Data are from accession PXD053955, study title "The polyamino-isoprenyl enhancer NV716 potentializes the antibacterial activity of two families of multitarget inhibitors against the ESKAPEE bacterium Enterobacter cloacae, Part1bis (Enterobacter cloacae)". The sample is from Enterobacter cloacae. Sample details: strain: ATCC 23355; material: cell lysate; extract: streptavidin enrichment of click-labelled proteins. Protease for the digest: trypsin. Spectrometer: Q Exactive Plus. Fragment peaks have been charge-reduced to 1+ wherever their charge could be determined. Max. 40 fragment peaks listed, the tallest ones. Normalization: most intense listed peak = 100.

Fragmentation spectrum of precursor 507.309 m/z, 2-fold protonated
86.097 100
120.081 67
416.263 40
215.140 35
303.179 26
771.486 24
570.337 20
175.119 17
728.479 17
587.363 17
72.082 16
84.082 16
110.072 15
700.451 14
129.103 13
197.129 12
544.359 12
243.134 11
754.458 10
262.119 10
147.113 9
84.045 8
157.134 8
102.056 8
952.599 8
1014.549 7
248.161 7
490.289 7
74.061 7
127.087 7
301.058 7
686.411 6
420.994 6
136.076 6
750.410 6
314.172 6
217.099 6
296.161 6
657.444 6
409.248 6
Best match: ELALK[Carbamyl]LGAR - 0.90
Formula: C44H80N14O13 | Theoretical neutral mass: 1012.6029 Da | Bond coverage: 6 of 8 | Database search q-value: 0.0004 | From protein: 7-cyano-7-deazaguanine synthase (queC, A0A157DFL5) | Residues: 48-56 | Organism: Enterobacter cloacae | Precursor neutral mass: 1012.603 Da
Matched peaks: 86.10: L/I immonium | 416.26: y4 | 215.14: a2 | 303.18: y3 | 771.49: y7 | 570.34: y5-NH3 | 175.12: y1 | 587.36: y5 | 700.45: y6 | 243.13: b2 | 754.46: y7-NH3 | 84.05: E-H2O immonium | 102.06: a1 | 314.17: b3 | 296.16: b3-H2O | 409.25: b4-H2O